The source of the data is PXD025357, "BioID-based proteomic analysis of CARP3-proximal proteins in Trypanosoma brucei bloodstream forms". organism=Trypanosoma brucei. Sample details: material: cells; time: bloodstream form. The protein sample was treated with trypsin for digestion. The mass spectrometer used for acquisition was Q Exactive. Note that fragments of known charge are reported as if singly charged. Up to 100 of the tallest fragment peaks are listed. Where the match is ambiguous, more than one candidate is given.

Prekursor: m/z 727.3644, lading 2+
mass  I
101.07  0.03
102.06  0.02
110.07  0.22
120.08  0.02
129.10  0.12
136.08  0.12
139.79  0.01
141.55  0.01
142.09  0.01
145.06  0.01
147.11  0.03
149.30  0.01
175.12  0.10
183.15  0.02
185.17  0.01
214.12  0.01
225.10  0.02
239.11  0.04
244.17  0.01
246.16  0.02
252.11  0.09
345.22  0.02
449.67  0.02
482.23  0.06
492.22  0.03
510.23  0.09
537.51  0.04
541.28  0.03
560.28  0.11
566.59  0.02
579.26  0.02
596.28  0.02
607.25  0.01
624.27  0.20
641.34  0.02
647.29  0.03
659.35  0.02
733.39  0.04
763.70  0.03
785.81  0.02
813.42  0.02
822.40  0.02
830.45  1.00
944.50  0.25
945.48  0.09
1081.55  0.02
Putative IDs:
#1 GDVTHNPPSVFQR (confident)
Formula: C63H96N20O20
Theoretical neutral mass: 1452.7110 Da
Mass error: +2.2 ppm
Cleavages seen: 6 of 12
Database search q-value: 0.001
Organism: Trypanosoma brucei
Order not shown by the fragments: G1-D2, V3-T4, P8-Q12
Marked peaks:
m/z 830.45: y7
m/z 944.50: y8
m/z 110.07: immonium H
m/z 624.27: b6
m/z 175.12: y1
m/z 252.11: int HN
m/z 510.23: b5
m/z 733.39: y6
m/z 239.11: int TH
m/z 492.22: b5-H2O
m/z 101.07: immonium Q
m/z 541.28: y9^2
m/z 596.28: a6
m/z 120.08: immonium F
m/z 641.34: y11^2
m/z 1081.55: y9
m/z 813.42: y7-NH3
m/z 607.25: b6-NH3
m/z 145.06: a2